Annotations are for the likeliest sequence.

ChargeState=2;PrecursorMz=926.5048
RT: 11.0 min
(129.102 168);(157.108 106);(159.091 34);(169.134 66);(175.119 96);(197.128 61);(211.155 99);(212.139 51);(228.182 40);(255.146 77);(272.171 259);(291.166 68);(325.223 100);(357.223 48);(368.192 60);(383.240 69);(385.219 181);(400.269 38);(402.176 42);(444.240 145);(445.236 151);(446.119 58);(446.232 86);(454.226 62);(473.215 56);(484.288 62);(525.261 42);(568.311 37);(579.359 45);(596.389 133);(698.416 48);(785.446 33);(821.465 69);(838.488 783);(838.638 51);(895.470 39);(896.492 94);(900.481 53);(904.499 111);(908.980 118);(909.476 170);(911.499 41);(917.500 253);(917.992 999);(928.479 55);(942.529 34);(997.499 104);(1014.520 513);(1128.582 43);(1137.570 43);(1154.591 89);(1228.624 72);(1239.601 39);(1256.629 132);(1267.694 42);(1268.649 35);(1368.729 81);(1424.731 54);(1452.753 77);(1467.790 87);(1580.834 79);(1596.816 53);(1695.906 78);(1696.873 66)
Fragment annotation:
175.12: y1
272.17: y2
400.27: y3
596.39: y5
838.49: y7
1154.59: y10
1267.69: y11
1368.73: y12
1467.79: y13
1596.82: y14
1695.91: y15
385.22: b3
484.29: b4
698.42: b6
785.45: b7
1014.52: b9
1128.58: b10
1256.63: b11
1452.75: b13
1580.83: b14
157.11: y1-H2O
255.15: y2-NH3
383.24: y3-NH3
579.36: y5-NH3
821.47: y7-NH3
1137.57: y10-NH3
368.19: b3-NH3
568.31: b5-NH3
997.50: b9-NH3
1239.60: b11-NH3
228.18: a2
357.22: a3
1228.62: a11
917.50: precursor-H2O(2+)
917.99: precursor-NH3(2+)
169.13: internal-PV-CO
197.13: internal-PV
325.22: internal-PVK
Rank 1: RVEVTISNDNQPVKPR 99%
Elemental formula: C78H134N26O26
Precursor mass error: -0.7 ppm
Explained intensity: 72%
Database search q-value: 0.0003
Precursor neutral mass: 1850.995 Da
Order not fixed by the main ion series: N8-D9, P12-V13

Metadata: The enzyme used for digestion was trypsin. Which instrument and fragmentation? Q Exactive and HCD.